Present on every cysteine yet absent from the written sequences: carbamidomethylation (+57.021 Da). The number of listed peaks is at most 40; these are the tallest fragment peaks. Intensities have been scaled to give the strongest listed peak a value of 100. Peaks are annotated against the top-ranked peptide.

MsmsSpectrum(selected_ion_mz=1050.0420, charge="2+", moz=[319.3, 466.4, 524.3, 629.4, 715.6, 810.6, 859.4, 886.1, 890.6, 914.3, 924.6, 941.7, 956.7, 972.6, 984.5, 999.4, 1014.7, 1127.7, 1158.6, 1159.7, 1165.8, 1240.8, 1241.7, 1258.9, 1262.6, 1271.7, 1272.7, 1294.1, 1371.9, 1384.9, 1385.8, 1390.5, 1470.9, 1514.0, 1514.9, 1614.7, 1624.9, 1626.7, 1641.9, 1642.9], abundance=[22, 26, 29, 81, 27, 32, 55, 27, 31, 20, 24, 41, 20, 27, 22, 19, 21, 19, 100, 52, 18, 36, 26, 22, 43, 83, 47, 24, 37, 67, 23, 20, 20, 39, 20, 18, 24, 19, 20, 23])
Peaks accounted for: 1158.6 -> y10, 1271.7 -> y11, 629.4 -> y5, 1384.9 -> y12, 859.4 -> y7, 1159.7 -> y10 iso1, 1272.7 -> y11 iso1, 941.7 -> b9, 1514.0 -> y13, 1240.8 -> b12, 810.6 -> b8-H2O, 972.6 -> y8, 715.6 -> b7, 1241.7 -> b12 iso1, 466.4 -> y4, 924.6 -> b9-NH3, 1624.9 -> y14-NH3, 1385.8 -> y12 iso1, 1642.9 -> y14 iso1, 319.3 -> y3, 1641.9 -> y14, 1514.9 -> y13 iso1, 1470.9 -> b14, 1127.7 -> b11
Putative IDs:
* SGGKKQELIDALTEYFSGR (prob. 0.99)
Modified residues: none
Formula: C92H147N25O31
Theoretical neutral mass: 2098.0695 Da
Matched intensity: 70%
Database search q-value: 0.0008
Neutral mass: 2098.069 Da
Order not fixed by the main ion series: S1-K5, D10-A11, T13-E14, S17-R19

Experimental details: Organism: Gallus gallus. Digestion was done with trypsin. Acquisition instrument: LTQ Orbitrap Velos. Fragment m/z values are accurate only to about 0.5.